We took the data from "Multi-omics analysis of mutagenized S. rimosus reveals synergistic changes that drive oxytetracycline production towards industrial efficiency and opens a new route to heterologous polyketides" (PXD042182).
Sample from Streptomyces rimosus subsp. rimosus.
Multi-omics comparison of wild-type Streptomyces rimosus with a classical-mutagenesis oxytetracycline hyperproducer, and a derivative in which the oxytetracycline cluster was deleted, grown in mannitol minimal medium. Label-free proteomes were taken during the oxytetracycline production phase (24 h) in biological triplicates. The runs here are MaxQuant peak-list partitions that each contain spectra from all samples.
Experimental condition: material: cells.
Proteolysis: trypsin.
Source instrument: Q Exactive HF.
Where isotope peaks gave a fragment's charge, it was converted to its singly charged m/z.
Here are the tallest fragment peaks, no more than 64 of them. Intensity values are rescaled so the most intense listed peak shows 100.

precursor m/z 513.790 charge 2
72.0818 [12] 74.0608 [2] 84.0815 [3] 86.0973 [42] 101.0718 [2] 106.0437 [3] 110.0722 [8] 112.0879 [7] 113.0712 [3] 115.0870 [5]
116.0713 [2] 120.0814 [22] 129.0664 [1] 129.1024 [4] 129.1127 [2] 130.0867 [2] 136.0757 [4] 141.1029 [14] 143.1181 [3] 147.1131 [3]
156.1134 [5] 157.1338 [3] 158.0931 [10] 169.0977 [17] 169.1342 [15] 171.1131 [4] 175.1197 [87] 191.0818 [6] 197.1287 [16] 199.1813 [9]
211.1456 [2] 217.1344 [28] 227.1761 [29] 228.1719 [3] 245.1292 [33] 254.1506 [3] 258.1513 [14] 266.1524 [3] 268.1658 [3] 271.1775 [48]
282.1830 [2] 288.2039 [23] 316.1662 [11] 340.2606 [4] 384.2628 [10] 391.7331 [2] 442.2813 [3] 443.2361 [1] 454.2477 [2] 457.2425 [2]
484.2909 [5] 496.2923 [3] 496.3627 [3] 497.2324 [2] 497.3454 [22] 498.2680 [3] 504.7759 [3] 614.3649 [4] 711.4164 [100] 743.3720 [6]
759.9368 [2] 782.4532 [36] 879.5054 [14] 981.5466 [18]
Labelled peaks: [(175.12, "y1"), (258.15, "y5++"), (614.36, "y6"), (711.42, "y7"), (782.45, "y8"), (391.73, "y8++"), (879.51, "y9"), (245.13, "b2"), (316.17, "b3"), (158.09, "y1-NH3"), (498.27, "y5-NH3"), (217.13, "a2"), (141.10, "int PA-CO"), (169.10, "int PA"), (169.13, "int PV-CO"), (197.13, "int PV"), (254.15, "int PVG"), (266.15, "int PAP"), (268.17, "int APV"), (72.08, "immonium V"), (112.09, "immonium R-NH3"), (120.08, "immonium F"), (129.11, "immonium R")]
Top candidate: FPAPVPVGSR (99%)
Modified residues: none | Elemental formula: C48H75N13O12 | Monoisotopic mass: 1025.5658 Da | Explained intensity: 60% | Bonds covered: 6 of 9 | Protein match: Enoyl-CoA hydratase 1 (SRIMR7_32880, A0ABY3Z9X7) | Location: 99-108 | Organism: Streptomyces rimosus | Observed mass: 1025.565 Da | Residues the ladder does not order: P6-S9